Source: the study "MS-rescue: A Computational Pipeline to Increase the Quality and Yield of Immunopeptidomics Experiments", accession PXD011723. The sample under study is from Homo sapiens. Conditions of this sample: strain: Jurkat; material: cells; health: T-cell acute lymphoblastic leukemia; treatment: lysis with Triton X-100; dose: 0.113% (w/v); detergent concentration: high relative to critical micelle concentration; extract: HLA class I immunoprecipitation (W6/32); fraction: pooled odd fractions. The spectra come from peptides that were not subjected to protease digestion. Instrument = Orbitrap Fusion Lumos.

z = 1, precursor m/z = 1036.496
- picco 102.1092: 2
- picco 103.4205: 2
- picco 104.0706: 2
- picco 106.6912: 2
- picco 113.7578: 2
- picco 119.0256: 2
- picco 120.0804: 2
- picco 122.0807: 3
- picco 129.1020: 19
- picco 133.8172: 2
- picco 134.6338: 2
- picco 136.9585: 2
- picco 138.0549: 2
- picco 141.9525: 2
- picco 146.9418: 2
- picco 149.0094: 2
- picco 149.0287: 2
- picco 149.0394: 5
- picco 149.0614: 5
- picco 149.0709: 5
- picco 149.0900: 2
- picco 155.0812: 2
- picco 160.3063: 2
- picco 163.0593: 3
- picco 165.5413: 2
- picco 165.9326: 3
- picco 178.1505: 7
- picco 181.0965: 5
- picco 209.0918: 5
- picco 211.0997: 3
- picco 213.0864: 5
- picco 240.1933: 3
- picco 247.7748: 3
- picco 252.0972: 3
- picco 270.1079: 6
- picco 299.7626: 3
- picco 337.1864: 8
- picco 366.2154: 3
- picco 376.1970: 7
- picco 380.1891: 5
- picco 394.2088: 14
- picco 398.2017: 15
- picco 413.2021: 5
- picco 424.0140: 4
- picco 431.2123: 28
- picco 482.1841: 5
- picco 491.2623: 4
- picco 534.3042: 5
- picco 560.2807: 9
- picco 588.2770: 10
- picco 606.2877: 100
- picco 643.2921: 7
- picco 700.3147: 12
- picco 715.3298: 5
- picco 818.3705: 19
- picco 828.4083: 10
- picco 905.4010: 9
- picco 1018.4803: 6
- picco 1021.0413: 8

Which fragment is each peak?
431.2123 = y4 | 643.2921 = y6 | 700.3147 = y7 | 828.4083 = y8 | 209.0918 = b2 | 337.1864 = b3 | 394.2088 = b4 | 491.2623 = b5 | 606.2877 = b6 | 818.3705 = b8 | 905.4010 = b9 | 413.2021 = y4-H2O | 588.2770 = b6-H2O | 181.0965 = a2 | 366.2154 = a4 | 1018.4803 = parent-H2O | 155.0812 = int(GP) | 213.0864 = int(PD) | 270.1079 = int(GPD) | 398.2017 = int(KGPD)

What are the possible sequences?
[Gln->pyro-Glu]-QPKGPDPDSL (99%)

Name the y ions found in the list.
y4, y6, y7 and y8.

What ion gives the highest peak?
Peak m/z 606.2877 -> b6: the first 6 residues (QPKGPD), charge 1+.